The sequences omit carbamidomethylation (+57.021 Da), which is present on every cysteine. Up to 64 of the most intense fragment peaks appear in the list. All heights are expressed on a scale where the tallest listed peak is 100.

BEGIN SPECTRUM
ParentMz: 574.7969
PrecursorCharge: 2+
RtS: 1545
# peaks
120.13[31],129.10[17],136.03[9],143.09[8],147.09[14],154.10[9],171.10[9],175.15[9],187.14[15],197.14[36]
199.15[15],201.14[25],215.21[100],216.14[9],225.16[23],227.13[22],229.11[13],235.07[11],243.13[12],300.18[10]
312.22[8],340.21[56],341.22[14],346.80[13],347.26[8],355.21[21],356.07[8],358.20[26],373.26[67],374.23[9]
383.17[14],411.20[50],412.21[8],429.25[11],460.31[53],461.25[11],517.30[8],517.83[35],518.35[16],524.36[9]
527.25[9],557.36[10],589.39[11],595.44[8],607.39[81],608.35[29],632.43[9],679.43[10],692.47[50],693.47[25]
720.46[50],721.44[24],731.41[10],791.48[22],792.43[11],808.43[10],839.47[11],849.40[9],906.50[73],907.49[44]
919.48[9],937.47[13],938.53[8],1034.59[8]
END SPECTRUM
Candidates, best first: {"EIDAIFSPEK": 0.99}
Calculated mass: 1147.5761 Da | Mass error: +2.7 ppm | Share of listed intensity explained: 61% | Bonds covered: 7 of 9 | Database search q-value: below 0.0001 | Protein: Adenylosuccinate lyase (Nmar_1455, A9A3T9) | Residues: 420-429 | Organism: Nitrosopumilus maritimus | Residues the ladder does not order: E1-I2, P8-E9
Peak assignments: [(120.13, "immonium F"), (129.10, "y1-H2O"), (147.09, "y1"), (215.21, "a2"), (225.16, "b2-H2O"), (243.13, "b2"), (340.21, "b3-H2O"), (355.21, "y3-H2O"), (358.20, "b3"), (373.26, "y3"), (374.23, "y3+i"), (411.20, "b4-H2O"), (412.21, "b4-H2O+i"), (429.25, "b4"), (460.31, "y4"), (461.25, "y4+i"), (524.36, "b5-H2O"), (607.39, "y5"), (608.35, "y5+i"), (720.46, "y6"), (721.44, "y6+i"), (791.48, "y7"), (792.43, "y7+i"), (906.50, "y8"), (907.49, "y8+i")]

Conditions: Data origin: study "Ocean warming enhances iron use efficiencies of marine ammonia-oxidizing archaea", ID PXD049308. Species: Nitrosopumilus maritimus SCM1. Recorded for this sample: strain: SCM1; material: whole cells; medium: trace metal clean medium with 1 mM ammonia. enzyme=trypsin. Source instrument: Orbitrap Fusion. MS2 resolution: low (0.5 m/z tolerance).